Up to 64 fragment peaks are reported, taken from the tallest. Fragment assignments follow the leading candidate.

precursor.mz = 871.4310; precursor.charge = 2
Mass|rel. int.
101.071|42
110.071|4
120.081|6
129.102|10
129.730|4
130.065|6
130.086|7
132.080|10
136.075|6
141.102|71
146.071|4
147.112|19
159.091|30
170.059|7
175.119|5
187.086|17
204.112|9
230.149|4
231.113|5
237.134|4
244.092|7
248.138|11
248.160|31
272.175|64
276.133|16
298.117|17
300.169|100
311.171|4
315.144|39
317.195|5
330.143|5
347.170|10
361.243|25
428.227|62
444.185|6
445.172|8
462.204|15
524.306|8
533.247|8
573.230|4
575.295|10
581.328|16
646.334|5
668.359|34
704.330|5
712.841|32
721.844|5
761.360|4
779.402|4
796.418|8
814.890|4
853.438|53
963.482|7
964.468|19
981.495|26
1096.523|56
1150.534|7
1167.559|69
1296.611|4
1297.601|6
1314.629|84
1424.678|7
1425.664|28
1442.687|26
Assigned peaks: y1 (147.112); y2 (248.160); y3 (361.243); y4 (524.306); y5 (581.328); y6 (668.359); y7 (796.418); y8 (853.438); y9 (981.495); y10 (1096.523); y11 (1167.559); y12 (1314.629); y13 (1442.687); y13++ (721.844); y14++ (814.890); b2 (300.169); b3 (428.227); b4 (575.295); b5 (646.334); b6 (761.360); y1-H2O (129.102); y1-NH3 (130.086); y2-H2O (230.149); y9-H2O (963.482); y9-NH3 (964.468); y11-NH3 (1150.534); y12-H2O (1296.611); y12-NH3 (1297.601); y13-H2O (1424.678); y13-NH3 (1425.664); y13-H2O++ (712.841); a2 (272.175); int(DQ) (244.092); int(QF-CO) (248.138); int(QF) (276.133); int(WQ) (315.144); int(QFA) (347.170); int(WQFA) (533.247); immonium Q (101.071); immonium F (120.081); immonium Y (136.075); immonium W (159.091)
Plausible peptides:
1) IWQFADQGQSGYLTK	confident, 99%
Modifications: none
Formula: C80H116N20O24
Calculated mass: 1740.8471 Da
Error: +0.2 ppm
Intensity explained: 82%
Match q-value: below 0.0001
Measured neutral mass: 1740.847 Da
Order not fixed by the main ion series: none

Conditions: The biological material was derived from Marchantia polymorpha. Conditions of this sample: run type: fraction series; material: thallus with rhizoids; pooled conditions: Tak-1, Tak-2, Mpfer-1, Mpmri-1; extract: strong cation exchange fractionation; fraction: SCX fraction 8. The proteins were cleaved with trypsin. How were the spectra acquired? On Q Exactive Plus, using HCD.